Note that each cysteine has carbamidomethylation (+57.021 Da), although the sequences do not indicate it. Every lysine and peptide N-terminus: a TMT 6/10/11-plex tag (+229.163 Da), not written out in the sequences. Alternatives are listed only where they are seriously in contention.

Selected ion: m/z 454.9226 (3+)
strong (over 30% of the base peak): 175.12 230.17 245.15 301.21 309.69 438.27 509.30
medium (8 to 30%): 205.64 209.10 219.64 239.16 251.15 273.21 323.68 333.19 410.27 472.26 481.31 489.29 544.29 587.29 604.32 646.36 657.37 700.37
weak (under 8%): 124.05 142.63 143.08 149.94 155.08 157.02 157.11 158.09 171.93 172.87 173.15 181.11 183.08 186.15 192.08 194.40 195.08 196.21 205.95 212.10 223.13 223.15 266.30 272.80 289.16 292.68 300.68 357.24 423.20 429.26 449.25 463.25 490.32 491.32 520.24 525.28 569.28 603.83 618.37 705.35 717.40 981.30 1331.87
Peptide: AHAHLDTGRR
Reliability: 0.99
Not ruled out: none close
Modifications: only the fixed ones
Chemical formula: C54[13C]4H96N21[15N]O16
Calculated monoisotopic mass: 1361.7479 Da
Mass error: -1.4 ppm
Explained intensity: 69%
Source protein: Neutral alpha-glucosidase AB (GANAB, Q14697)
Position in protein: 675-684
Taxon: Homo sapiens
Neutral mass: 1361.746 Da
Residues whose order the peaks leave open: L5-D6, T7-R9
Assigned peaks: 157.11 (y1-18), 158.09 (y1-17), 175.12 (y1), 181.11 (internal HA-28), 209.10 (internal HA), 219.64 (b2^2), 223.15 (internal HL-28), 230.17 (intact tag), 245.15 (y4^2), 251.15 (internal HL), 273.21 (a1), 301.21 (b1), 323.68 (b4^2), 410.27 (a2), 438.27 (b2), 449.25 (p-17^3), 463.25 (y8^2), 472.26 (y4-17), 481.31 (a3), 489.29 (y4), 509.30 (b3), 587.29 (y5-17), 618.37 (a4), 646.36 (b4), 700.37 (y6-17), 717.40 (y6)

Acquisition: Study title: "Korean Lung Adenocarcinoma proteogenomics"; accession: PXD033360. The specimen is from Homo sapiens. The sample: material: lung tissue; clinical group: never-smoker lung adenocarcinoma without EGFR or ALK alteration; extract: tryptic peptides, high-pH reversed-phase fraction, global proteome; fraction: 8. The proteins were cleaved with trypsin. Measured on Q Exactive (HCD).